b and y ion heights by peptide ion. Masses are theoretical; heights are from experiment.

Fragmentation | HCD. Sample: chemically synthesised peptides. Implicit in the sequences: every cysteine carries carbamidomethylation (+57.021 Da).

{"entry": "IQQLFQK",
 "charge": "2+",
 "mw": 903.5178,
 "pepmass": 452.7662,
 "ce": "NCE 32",
 "ions": {"147.113": [391, "y1"], "242.150": [989, "b2"], "275.171": [484, "y2"], "370.208": [360, "b3"], "396.224": [51, "y6++"], "422.240": [999, "y3"], "483.293": [51, "b4"], "535.324": [659, "y4"], "630.361": [10, "b5"], "663.382": [958, "y5"], "791.441": [700, "y6"]}}

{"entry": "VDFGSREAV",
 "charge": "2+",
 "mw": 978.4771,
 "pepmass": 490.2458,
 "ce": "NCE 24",
 "ions": {"118.086": [70, "y1"], "189.123": [30, "y2"], "215.103": [539, "b2"], "362.171": [70, "b3"], "383.198": [509, "y7++"], "396.188": [20, "b7++"], "419.193": [20, "b4"], "431.706": [110, "b8++"], "440.712": [30, "y8++"], "474.267": [30, "y4"], "561.299": [120, "y5"], "618.321": [549, "y6"], "662.326": [20, "b6"], "765.389": [999, "y7"], "791.368": [50, "b7"], "862.405": [150, "b8"], "880.416": [460, "y8"]}}

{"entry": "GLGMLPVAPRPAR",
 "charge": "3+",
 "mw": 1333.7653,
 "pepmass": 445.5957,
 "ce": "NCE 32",
 "ions": {"171.113": [120, "b2"], "175.119": [100, "y1"], "228.134": [100, "b3"], "298.685": [30, "y5++"], "334.204": [40, "y6++"], "343.209": [40, "y3"], "383.738": [20, "y7++"], "432.264": [669, "y8++"], "488.806": [280, "y9++"], "554.326": [100, "y10++"], "582.837": [999, "y11++"], "596.363": [30, "y5"], "667.400": [20, "y6"], "766.468": [20, "y7"], "863.521": [70, "y8"]}}

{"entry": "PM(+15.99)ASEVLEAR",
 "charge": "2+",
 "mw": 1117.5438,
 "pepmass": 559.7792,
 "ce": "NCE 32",
 "ions": {"175.119": [90, "y1"], "245.095": [539, "b2"], "246.156": [310, "y2"], "316.133": [120, "b3"], "375.199": [70, "y3"], "403.165": [40, "b4"], "488.283": [160, "y4"], "511.253": [40, "y9++"], "532.207": [50, "b5"], "587.351": [190, "y5"], "631.276": [30, "b6"], "716.394": [180, "y6"], "744.360": [20, "b7"], "803.426": [450, "y7"], "873.402": [20, "b8"], "874.463": [999, "y8"], "1021.498": [180, "y9"]}}

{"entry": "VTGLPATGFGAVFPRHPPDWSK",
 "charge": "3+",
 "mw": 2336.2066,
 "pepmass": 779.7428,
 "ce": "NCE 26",
 "ions": {"201.123": [82, "b2"], "258.145": [103, "b3"], "371.229": [82, "b4"], "420.224": [41, "y3"], "729.357": [41, "y6"], "747.386": [21, "y13++"], "849.431": [51, "y15++"], "899.955": [82, "y16++"], "935.473": [41, "y17++"], "984.000": [999, "y18++"], "1069.052": [113, "y20++"], "1119.569": [51, "y9"]}}

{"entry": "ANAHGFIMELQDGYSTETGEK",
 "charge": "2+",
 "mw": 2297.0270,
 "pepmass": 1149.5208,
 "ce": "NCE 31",
 "ions": {"147.113": [154, "y1"], "186.087": [121, "b2"], "257.124": [44, "b3"], "276.155": [55, "y2"], "333.177": [329, "y3"], "394.183": [582, "b4"], "434.225": [549, "y4"], "451.205": [461, "b5"], "563.267": [220, "y5"], "598.273": [714, "b6"], "606.795": [22, "b11++"], "664.315": [285, "y6"], "711.357": [582, "b7"], "751.347": [472, "y7"], "842.398": [252, "b8"], "914.410": [99, "y8"], "971.432": [999, "y9"], "1021.462": [220, "y18++"], "1056.981": [66, "y19++"], "1084.524": [198, "b10"], "1086.459": [329, "y10"], "1212.583": [143, "b11"], "1214.517": [198, "y11"], "1327.601": [461, "y12"], "1384.631": [66, "b13"], "1456.644": [198, "y13"], "1547.695": [77, "b14"], "1587.684": [362, "y14"], "1634.727": [44, "b15"], "1700.768": [209, "y15"], "1847.837": [99, "y16"], "1864.817": [44, "b17"], "1904.858": [241, "y17"], "1965.865": [22, "b18"]}}

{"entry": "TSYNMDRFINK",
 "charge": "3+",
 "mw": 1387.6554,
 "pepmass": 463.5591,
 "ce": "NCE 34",
 "ions": {"147.113": [723, "y1"], "189.087": [723, "b2"], "261.156": [999, "y2"], "339.208": [138, "y5++"], "374.240": [103, "y3"], "396.722": [69, "y6++"], "462.242": [258, "y7++"], "519.263": [947, "y8++"], "521.308": [86, "y4"], "600.795": [861, "y9++"], "644.311": [586, "y10++"], "677.409": [310, "y5"], "792.436": [465, "y6"], "868.362": [34, "b7"], "923.477": [740, "y7"], "1037.520": [999, "y8"]}}

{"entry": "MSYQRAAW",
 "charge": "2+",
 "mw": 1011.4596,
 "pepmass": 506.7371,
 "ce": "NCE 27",
 "ions": {"205.097": [500, "y1"], "219.080": [250, "b2"], "276.134": [100, "y2"], "369.174": [30, "b6++"], "382.143": [20, "b3"], "397.701": [130, "y6++"], "404.692": [30, "b7++"], "441.217": [40, "y7++"], "503.272": [150, "y4"], "631.331": [320, "y5"], "666.303": [70, "b5"], "737.340": [120, "b6"], "794.394": [779, "y6"], "808.377": [519, "b7"], "881.426": [999, "y7"]}}

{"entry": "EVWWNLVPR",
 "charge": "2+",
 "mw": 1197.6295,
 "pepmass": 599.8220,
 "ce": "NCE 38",
 "ions": {"175.119": [180, "y1"], "229.118": [120, "b2"], "272.172": [839, "y2"], "371.240": [300, "y3"], "415.198": [70, "b3"], "484.324": [320, "y4"], "598.367": [999, "y5"], "601.277": [10, "b4"], "784.446": [829, "y6"], "970.526": [410, "y7"]}}

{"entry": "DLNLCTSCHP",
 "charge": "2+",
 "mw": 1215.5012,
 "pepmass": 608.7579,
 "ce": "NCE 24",
 "ions": {"116.071": [140, "y1"], "229.118": [330, "b2"], "253.130": [70, "y2"], "343.161": [619, "b3"], "413.160": [50, "y3"], "437.681": [70, "y7++"], "456.245": [240, "b4"], "494.702": [370, "y8++"], "500.192": [230, "y4"], "551.244": [30, "y9++"], "601.240": [400, "y5"], "616.276": [60, "b5"], "717.324": [40, "b6"], "761.271": [999, "y6"], "874.355": [440, "y7"], "988.398": [430, "y8"], "1101.482": [30, "y9"]}}

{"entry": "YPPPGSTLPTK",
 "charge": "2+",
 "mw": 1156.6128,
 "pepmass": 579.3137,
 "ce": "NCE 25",
 "ions": {"147.113": [10, "y1"], "261.123": [390, "b2"], "345.213": [40, "y3"], "358.176": [40, "b3"], "400.729": [40, "y8++"], "449.256": [619, "y9++"], "497.782": [569, "y10++"], "703.398": [20, "y7"], "800.451": [140, "y8"], "813.414": [20, "b8"], "897.504": [999, "y9"]}}

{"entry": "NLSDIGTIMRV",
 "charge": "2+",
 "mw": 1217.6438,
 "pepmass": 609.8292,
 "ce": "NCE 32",
 "ions": {"228.134": [370, "b2"], "274.187": [30, "y2"], "315.166": [40, "b3"], "405.228": [60, "y3"], "430.193": [110, "b4"], "518.312": [70, "y4"], "543.277": [20, "b5"], "619.360": [80, "y5"], "676.381": [639, "y6"], "789.465": [350, "y7"], "904.492": [270, "y8"], "991.524": [999, "y9"]}}

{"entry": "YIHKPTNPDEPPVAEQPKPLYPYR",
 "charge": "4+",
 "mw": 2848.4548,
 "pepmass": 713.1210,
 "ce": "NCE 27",
 "ions": {"175.119": [17, "y1"], "277.155": [69, "b2"], "404.721": [34, "y6++"], "414.214": [103, "b3"], "427.730": [34, "b7++"], "435.235": [34, "y3"], "476.256": [34, "b8++"], "519.952": [52, "y13+++"], "533.769": [224, "b9++"], "542.309": [69, "b4"], "552.303": [792, "y14+++"], "598.298": [344, "y4"], "646.817": [86, "b11++"], "666.011": [258, "y17+++"], "681.364": [69, "y11++"], "695.344": [34, "b12++"], "730.898": [34, "y12++"], "744.878": [17, "b13++"], "770.058": [34, "y20+++"], "779.425": [517, "y13++"], "808.435": [172, "y6"], "812.757": [86, "y21+++"], "827.951": [999, "y14++"], "844.918": [17, "b15++"], "854.452": [155, "b7"], "858.443": [224, "y22+++"], "892.473": [172, "y15++"], "908.947": [34, "b16++"], "949.986": [69, "y16++"], "951.505": [34, "b8"], "998.512": [103, "y17++"], "1033.583": [69, "y8"], "1066.532": [34, "b9"], "1154.584": [52, "y20++"], "1195.574": [190, "b10"]}}